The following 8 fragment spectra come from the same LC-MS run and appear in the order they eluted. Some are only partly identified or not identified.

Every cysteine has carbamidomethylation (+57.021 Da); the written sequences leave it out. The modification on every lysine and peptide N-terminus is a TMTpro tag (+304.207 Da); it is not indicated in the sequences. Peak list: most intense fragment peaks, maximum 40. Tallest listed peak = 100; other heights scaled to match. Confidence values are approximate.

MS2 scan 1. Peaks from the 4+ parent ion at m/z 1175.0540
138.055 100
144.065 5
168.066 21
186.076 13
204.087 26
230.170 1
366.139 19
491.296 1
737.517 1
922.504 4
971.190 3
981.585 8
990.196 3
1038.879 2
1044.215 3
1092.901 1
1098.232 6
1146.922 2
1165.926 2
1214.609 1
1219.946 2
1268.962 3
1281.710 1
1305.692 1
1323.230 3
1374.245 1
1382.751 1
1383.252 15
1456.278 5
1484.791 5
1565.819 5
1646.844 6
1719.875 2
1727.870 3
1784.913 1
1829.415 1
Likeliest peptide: no peptide assigned
Neutral mass: 4696.187 Da

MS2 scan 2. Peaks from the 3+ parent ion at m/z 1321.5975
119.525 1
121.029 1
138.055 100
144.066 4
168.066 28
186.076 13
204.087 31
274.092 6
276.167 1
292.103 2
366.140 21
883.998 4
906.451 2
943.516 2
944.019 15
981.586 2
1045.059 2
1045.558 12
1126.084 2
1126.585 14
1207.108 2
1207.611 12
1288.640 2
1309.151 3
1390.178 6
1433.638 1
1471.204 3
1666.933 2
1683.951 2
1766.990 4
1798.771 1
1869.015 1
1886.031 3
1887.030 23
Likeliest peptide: KEDALN(HexNAc5Hex6NeuAc1)ETR [fairly high]
PTMs: an N-glycan of composition HexNAc5Hex6NeuAc1 on N6; Explained intensity: 88%; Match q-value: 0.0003; Neutral mass: 3961.771 Da
Peak assignments: 138.055 HexNAc fragment oxonium; 144.066 HexNAc fragment oxonium; 168.066 HexNAc-2H2O oxonium; 186.076 HexNAc-H2O oxonium; 204.087 HexNAc oxonium; 274.092 NeuAc-H2O oxonium; 276.167 y2; 292.103 NeuAc oxonium; 366.140 HexHexNAc oxonium; 944.019 Y1^2+; 981.586 b3; 1045.558 Y2^2+; 1126.585 Y3^2+; 1207.611 Y4^2+; 1288.640 Y5^2+; 1683.951 Y0; 1887.030 Y1

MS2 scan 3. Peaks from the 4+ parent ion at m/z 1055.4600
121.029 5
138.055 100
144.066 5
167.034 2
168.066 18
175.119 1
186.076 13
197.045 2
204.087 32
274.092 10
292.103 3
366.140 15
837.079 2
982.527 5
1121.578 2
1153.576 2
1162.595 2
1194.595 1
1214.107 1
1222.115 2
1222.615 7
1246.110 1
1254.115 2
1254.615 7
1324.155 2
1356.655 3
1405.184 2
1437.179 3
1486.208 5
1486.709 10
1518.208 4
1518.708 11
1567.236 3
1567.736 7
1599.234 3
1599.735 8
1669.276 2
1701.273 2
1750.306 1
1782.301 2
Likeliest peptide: no peptide assigned
Neutral mass: 4217.811 Da

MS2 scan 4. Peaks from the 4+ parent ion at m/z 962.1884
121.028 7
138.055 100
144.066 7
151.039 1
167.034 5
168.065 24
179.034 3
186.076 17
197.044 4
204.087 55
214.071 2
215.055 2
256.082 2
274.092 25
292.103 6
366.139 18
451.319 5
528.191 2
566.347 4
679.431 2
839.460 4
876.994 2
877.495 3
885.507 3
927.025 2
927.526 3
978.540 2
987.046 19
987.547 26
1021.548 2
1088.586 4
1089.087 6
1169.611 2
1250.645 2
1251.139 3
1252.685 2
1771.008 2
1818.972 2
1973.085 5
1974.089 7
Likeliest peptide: N(HexNAc4Hex6NeuAc1)VTAQICIDK [fairly high]
PTMs: an N-glycan of composition HexNAc4Hex6NeuAc1 on N1; Explained intensity: 89%; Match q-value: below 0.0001; Neutral mass: 3844.724 Da
Peak assignments: 138.055 HexNAc fragment oxonium; 144.066 HexNAc fragment oxonium; 168.065 HexNAc-2H2O oxonium; 186.076 HexNAc-H2O oxonium; 204.087 HexNAc oxonium; 274.092 NeuAc-H2O oxonium; 292.103 NeuAc oxonium; 366.139 HexHexNAc oxonium; 451.319 y1; 528.191 Hex2HexNAc oxonium; 566.347 y2; 679.431 y3; 839.460 y4; 885.507 Y0^2+; 987.046 Y1^2+; 987.547 Y1^2+ iso1; 1088.586 Y2^2+; 1089.087 Y2^2+ iso1; 1169.611 Y3^2+; 1250.645 Y4^2+; 1251.139 Y4^2+ iso1; 1252.685 y8; 1973.085 Y1; 1974.089 Y1 iso1

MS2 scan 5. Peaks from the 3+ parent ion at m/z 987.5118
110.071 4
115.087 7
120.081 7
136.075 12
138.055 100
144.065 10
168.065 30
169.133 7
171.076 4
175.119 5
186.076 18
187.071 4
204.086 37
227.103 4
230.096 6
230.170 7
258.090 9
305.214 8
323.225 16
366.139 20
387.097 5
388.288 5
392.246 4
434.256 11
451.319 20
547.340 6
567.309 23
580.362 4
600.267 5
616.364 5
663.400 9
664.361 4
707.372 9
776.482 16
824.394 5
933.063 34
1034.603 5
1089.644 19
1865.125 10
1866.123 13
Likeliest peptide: unidentified
Neutral mass: 2959.514 Da

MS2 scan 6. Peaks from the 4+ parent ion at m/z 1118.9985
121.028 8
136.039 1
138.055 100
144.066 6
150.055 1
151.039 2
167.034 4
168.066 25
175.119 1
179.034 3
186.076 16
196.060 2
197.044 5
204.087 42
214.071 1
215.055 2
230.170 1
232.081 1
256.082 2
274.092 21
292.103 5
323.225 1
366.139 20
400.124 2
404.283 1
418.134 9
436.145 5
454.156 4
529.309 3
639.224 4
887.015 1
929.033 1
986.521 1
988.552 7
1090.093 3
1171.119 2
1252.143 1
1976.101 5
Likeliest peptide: VEAAQN(HexNAc5Hex5NeuAc3)LTLPGSLR picked at isotope +1 [fairly high]
PTMs: an N-glycan of composition HexNAc5Hex5NeuAc3 on N6; Explained intensity: 81%; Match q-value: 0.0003; Neutral mass: 4471.965 Da (M+1 peak)
Peak assignments: 138.055 HexNAc fragment oxonium; 144.066 HexNAc fragment oxonium; 168.066 HexNAc-2H2O oxonium; 175.119 y1; 186.076 HexNAc-H2O oxonium; 204.087 HexNAc oxonium; 274.092 NeuAc-H2O oxonium; 292.103 NeuAc oxonium; 366.139 HexHexNAc oxonium; 404.283 b1; 529.309 y5; 887.015 Y0^2+; 988.552 Y1^2+; 1090.093 Y2^2+; 1171.119 Y3^2+; 1252.143 Y4^2+; 1976.101 Y1

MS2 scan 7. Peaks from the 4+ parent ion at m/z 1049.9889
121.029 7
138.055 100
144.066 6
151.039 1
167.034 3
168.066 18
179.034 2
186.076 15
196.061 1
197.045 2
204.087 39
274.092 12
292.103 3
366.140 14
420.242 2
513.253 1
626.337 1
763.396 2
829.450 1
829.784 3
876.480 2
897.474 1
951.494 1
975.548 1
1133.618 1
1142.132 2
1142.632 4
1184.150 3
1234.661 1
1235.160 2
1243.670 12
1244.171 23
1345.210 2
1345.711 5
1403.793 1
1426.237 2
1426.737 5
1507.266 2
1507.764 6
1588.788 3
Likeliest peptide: not identified
Neutral mass: 4195.926 Da

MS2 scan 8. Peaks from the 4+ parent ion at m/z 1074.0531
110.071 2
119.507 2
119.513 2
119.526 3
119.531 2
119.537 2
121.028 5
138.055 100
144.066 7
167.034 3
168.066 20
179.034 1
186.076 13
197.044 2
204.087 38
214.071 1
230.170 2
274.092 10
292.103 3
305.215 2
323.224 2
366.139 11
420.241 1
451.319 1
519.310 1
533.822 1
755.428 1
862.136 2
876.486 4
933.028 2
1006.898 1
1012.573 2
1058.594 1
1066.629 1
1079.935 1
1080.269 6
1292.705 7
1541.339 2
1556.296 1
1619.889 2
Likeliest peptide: VDKDLQSLEDILHQVENK, glycosylated (about 1257 Da of glycan, composition uncertain) [fairly high]
Neutral mass: 4292.183 Da
Peak assignments: 110.071 H immonium; 138.055 HexNAc fragment oxonium; 144.066 HexNAc fragment oxonium; 168.066 HexNAc-2H2O oxonium; 186.076 HexNAc-H2O oxonium; 204.087 HexNAc oxonium; 305.215 intact tag; 366.139 HexHexNAc oxonium; 451.319 y1; 519.310 b2; 533.822 b4^2+; 876.486 b10^2+; 933.028 b11^2+; 1012.573 Y0^3+; 1058.594 y6; 1066.629 b4; 1080.269 Y1^3+

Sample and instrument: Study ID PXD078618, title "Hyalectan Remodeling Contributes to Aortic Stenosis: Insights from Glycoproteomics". Sample source (organism): Homo sapiens. The sample: material: aortic valve leaflet; extract: guanidine HCl extract, glycopeptide enriched (HILIC-Z); multiplexed groups: control valve, noncalcified and calcified regions of diseased valve, pooled reference. The digestion used trypsin. Run on Orbitrap Ascend, fragmented with HCD.